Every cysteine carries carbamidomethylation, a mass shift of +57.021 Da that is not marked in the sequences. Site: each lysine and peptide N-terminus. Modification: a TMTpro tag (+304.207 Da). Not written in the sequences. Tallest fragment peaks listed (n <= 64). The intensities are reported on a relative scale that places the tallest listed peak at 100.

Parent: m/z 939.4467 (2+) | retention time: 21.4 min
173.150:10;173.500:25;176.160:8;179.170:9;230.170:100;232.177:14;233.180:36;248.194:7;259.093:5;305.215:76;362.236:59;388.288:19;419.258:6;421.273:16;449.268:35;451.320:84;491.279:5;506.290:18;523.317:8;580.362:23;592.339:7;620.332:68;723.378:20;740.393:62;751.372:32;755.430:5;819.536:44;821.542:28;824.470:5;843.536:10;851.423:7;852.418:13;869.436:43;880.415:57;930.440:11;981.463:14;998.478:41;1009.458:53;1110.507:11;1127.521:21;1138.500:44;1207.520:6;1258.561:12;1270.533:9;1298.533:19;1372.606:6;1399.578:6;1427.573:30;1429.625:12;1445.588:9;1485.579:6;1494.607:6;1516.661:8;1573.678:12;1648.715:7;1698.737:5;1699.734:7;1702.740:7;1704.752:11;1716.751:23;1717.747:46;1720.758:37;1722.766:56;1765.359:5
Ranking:
* GSGNMEEECEK (confidence 99%)
Modified residues: only the fixed ones; Molecular formula: C63[13C]14H126N16[15N]4O29S2; Monoisotopic mass: 1876.8792 Da; Precursor mass error: -0.2 ppm; Intensity explained: 61%; Protein: GDNF family receptor alpha-2 (Gfra2, O35977); Residues: 327-337; Protein's organism: Rattus norvegicus; Order taken from the database: none
Fragment assignments:
451.320: y1
305.215: intact tag
620.332: b4
740.393: y3
362.236: b1
880.415: b6
1009.458: b7
1138.500: b8
869.436: y4
998.478: y5
449.268: b2
751.372: b5
1427.573: b10
580.362: y2
1127.521: y6
723.378: a5
1298.533: b9
506.290: b3
421.273: a2
981.463: a7
852.418: a6
1258.561: y7
1429.625: y9
1110.507: a8
930.440: precursor-H2O 2+
1270.533: a9
1516.661: y10
592.339: a4
851.423: y4-H2O
1372.606: y8
1399.578: a10
259.093: int(EE)

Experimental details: The sample derives from Rattus norvegicus. The sample was digested using trypsin. Spectra from Orbitrap Fusion, fragmentation method HCD.